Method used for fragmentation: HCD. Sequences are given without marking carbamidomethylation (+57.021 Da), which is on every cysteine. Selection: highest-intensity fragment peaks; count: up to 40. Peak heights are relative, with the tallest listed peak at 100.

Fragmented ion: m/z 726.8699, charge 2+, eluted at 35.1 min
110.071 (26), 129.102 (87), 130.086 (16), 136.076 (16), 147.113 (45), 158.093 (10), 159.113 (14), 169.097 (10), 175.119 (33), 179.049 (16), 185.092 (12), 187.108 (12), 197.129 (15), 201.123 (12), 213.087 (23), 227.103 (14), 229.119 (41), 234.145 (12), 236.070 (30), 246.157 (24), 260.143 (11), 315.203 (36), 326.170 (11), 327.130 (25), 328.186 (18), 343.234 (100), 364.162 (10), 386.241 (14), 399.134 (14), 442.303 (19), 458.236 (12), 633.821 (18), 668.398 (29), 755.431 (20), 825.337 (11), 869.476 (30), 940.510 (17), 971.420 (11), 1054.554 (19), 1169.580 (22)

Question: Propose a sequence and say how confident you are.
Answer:
1) VSPDNANSPEVPVK | 99%

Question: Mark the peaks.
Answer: 343.234 y3, 129.102 y1-H2O, 147.113 y1, 229.119 internal EV, 869.476 y8, 668.398 y6, 327.130 internal PDN, 213.087 internal PD, 1169.580 y11, 755.431 y7, 442.303 y4, 1054.554 y10, 633.821 y12 2+, 940.510 y9, 130.086 y1-NH3, 197.129 internal VP, 159.113 a2, 227.103 internal PE, 185.092 internal SP, 201.123 internal EV-CO, 187.108 b2, 326.170 internal PEV, 169.097 b2-H2O

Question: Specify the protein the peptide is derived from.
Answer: Plexin-A4 (PLXNA4, Q9HCM2), residues 1505 to 1518.